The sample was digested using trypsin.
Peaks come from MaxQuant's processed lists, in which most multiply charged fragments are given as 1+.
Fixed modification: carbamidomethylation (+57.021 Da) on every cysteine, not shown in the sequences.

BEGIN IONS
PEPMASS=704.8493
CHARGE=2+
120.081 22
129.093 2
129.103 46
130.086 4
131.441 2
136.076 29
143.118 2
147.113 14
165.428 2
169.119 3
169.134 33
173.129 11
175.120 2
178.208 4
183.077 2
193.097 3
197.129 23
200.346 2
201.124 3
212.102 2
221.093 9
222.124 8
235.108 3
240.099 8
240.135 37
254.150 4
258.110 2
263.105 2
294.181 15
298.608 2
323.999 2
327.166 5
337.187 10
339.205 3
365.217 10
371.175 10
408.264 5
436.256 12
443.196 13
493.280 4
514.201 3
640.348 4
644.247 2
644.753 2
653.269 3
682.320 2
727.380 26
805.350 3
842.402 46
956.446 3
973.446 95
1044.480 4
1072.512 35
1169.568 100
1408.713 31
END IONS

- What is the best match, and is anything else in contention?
  (pyro)-QKPVMDSFQAFK (99%)

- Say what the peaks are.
  120.081: immonium F
129.103: y1-H2O
130.086: y1-NH3
147.113: y1
169.134: PV-CO internal
197.129: PV internal
222.124: b2-H2O
235.108: SF internal
240.135: b2
294.181: y2
337.187: b3
365.217: y3
408.264: a4
436.256: b4
443.196: PVMD internal
493.280: y4
640.348: y5
682.320: b6
727.380: y6
842.402: y7
973.446: y8
1044.480: b9
1072.512: y9
1169.568: y10

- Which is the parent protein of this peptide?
  Bromodomain-containing protein 3 isoform X1 (LOC118262292, A0A9R0EEM2, Spodoptera frugiperda), residues 1163 to 1174; the same sequence is also encoded elsewhere (other genes: 3).

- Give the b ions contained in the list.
  b2, b3, b4, b6 and b9.